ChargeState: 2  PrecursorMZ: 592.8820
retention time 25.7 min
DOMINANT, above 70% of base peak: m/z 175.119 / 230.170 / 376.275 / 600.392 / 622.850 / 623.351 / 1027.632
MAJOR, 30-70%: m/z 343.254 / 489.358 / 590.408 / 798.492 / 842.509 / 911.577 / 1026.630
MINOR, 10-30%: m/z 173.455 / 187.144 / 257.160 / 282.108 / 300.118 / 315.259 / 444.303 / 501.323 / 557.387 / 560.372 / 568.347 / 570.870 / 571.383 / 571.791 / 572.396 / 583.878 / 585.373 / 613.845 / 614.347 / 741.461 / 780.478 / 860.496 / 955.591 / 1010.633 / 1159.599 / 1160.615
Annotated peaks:
  175.119 y1
  585.373 y5
  741.461 y7
  842.509 y8
  343.254 b1
  444.303 b2
  501.323 b3
  600.392 b4
  798.492 b6
  911.577 b7
  257.160 y2-NH3
  568.347 y5-NH3
  780.478 b6-H2O
  315.259 a1
  572.396 a4
  583.878 precursor-H2O 2+
  230.170 intact tag
Likeliest peptide: (+229.16)-LTGVPTLVR
Estimated probability: 0.99
Alternative assignments: nothing close
Neutral mass: 1183.749 Da
Stretches of unproven order: P5-T6

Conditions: Origin (species): Arabidopsis thaliana. Conditions of this sample: material: seedling. Proteolysis was carried out with trypsin. The measurements used Q Exactive as the mass spectrometer and HCD for fragmentation.